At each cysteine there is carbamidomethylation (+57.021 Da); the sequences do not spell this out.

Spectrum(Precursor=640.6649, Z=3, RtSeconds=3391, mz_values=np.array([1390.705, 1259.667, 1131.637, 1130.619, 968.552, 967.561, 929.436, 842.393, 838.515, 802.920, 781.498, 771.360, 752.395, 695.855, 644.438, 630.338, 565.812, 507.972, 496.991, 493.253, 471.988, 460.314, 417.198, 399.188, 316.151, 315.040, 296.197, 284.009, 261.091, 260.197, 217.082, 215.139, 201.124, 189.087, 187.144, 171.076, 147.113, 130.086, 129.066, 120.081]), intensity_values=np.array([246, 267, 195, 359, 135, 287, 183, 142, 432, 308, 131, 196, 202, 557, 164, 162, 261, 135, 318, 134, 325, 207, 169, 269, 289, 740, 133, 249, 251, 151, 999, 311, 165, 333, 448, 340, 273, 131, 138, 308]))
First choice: TDVTIMEYEGHALSLLK
How sure: almost certain
Modifications: none
Elemental formula: C85H138N20O28S
Calculated monoisotopic mass: 1918.9710 Da
Mass error: +1.0 ppm
Backbone bonds with an ion: 14 of 16
Protein match: Ceramide kinase-like protein (CERKL, Q49MI3)
Residues: 201-217
Organism: Homo sapiens
Observed mass: 1918.973 Da
Explained peaks:
mz,ion
147.11,y1+
260.20,y2+
187.14,y3++
460.31,y4+
644.44,y6+
781.50,y7+
838.52,y8+
967.56,y9+
1130.62,y10+
565.81,y10++
1259.67,y11+
630.34,y11++
1390.71,y12+
695.86,y12++
752.40,y13++
802.92,y14++
217.08,b2+
316.15,b3+
417.20,b4+
130.09,y1-NH3+
399.19,b4-H2O+
189.09,a2+
201.12,int VT
215.14,int TI
261.09,int ME

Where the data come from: The sample was sourced from Homo sapiens. Enzyme: trypsin. Fragmentation used: HCD.